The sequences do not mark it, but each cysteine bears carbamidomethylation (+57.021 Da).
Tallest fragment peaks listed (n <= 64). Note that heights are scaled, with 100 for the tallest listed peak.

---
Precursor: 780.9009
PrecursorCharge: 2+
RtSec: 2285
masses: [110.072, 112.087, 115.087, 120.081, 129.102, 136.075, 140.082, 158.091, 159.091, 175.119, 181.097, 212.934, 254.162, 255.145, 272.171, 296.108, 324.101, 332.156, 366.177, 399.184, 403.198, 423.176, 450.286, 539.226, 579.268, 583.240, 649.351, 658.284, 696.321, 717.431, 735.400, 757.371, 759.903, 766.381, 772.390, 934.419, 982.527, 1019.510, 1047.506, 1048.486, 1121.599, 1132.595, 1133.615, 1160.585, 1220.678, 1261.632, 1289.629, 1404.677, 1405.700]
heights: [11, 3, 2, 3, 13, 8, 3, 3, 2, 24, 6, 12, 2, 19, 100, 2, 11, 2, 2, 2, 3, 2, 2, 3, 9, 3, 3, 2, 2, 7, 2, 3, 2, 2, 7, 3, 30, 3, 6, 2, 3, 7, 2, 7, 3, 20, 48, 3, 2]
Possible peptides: {"YCVRPNSGIIEPR": "99%"}
Monoisotopic mass: 1559.7878 Da; Explained intensity: 76%; Bond coverage: 7 of 12; Protein: MSP domain-containing protein (DPMN_178182, A0A9D4IJM6); Residues: 52-64; Organism: Dreissena polymorpha; Measured neutral mass: 1559.787 Da; Order not shown by the fragments: Y1-C2, V3-R4, P5-G8
Ions assigned: y1 175.119; y2 272.171; y9 982.527; b2 324.101; b4 579.268; b8 934.419; b9 1047.506; b10 1160.585; b11 1289.629; y1-NH3 158.091; y2-H2O 254.162; y2-NH3 255.145; y10-NH3 1121.599; y11-NH3 1220.678; a2 296.108; a9 1019.510; a10 1132.595; a11 1261.632; p-NH3(2+) 772.390; Imm-R-NH3 112.087; Imm-Y 136.075

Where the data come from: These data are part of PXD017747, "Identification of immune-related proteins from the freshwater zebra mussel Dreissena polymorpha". The origin of the sample is Dreissena polymorpha. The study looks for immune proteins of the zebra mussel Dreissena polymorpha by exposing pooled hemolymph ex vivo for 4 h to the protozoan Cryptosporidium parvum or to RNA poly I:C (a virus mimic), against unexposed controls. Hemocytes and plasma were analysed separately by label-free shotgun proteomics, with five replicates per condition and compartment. The protease used was trypsin. Instrument of acquisition: Q Exactive HF.